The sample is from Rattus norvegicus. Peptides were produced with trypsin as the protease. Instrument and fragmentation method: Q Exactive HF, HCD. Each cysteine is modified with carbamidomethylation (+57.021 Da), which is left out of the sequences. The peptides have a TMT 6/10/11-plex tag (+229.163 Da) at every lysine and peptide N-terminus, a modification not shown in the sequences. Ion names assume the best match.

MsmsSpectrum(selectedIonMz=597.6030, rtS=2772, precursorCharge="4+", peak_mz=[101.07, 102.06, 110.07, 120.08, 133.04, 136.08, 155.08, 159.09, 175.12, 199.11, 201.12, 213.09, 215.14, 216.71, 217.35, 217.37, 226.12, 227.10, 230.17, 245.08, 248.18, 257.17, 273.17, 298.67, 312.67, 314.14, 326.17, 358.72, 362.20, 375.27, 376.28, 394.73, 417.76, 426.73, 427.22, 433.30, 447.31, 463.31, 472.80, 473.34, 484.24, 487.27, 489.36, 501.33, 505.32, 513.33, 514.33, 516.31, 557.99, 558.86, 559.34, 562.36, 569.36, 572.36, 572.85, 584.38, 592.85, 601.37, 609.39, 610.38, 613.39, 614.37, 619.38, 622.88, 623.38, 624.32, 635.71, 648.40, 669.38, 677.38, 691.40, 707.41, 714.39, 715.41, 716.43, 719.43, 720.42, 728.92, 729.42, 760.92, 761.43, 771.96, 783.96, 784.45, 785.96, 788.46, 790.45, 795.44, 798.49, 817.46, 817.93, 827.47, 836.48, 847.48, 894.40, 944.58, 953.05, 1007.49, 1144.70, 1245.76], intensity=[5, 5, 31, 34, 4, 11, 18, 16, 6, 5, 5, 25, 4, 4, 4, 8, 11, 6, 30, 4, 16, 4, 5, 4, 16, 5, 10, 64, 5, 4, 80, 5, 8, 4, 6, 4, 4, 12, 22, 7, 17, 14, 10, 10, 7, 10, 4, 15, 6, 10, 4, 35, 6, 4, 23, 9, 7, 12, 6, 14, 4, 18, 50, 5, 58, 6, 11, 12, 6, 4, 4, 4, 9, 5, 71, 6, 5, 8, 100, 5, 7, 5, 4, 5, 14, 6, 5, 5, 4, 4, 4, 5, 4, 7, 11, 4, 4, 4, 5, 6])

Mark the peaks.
{"y1 +K": 376.28, "y2 +W": 562.36, "y3 +G": 619.38, "y4 +P": 716.43, "y4++": 358.72, "b4": 944.58, "b4++": 472.80, "b5++ +S": 516.31, "b6 +I": 1144.70, "b6++": 572.85, "b7 +T": 1245.76, "b7++": 623.38, "b9++ +PD": 729.42, "b10++ +I": 785.96, "b11++ +T": 836.48, "y2-NH3++": 273.17, "b7-H2O++": 614.37, "b9-H2O++": 720.42, "int(PG)": 155.08, "int(TP)": 199.11, "int(SI)": 201.12, "int(PD)": 213.09, "int(IT)": 215.14, "int(TPD)": 314.14, "int(PDI)": 326.17, "int(ITPD)": 427.22, "imm(E)": 102.06, "imm(W)": 159.09, "intact tag": 230.17}

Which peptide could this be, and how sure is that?
#1 KELDSITPDITPGWK: 0.99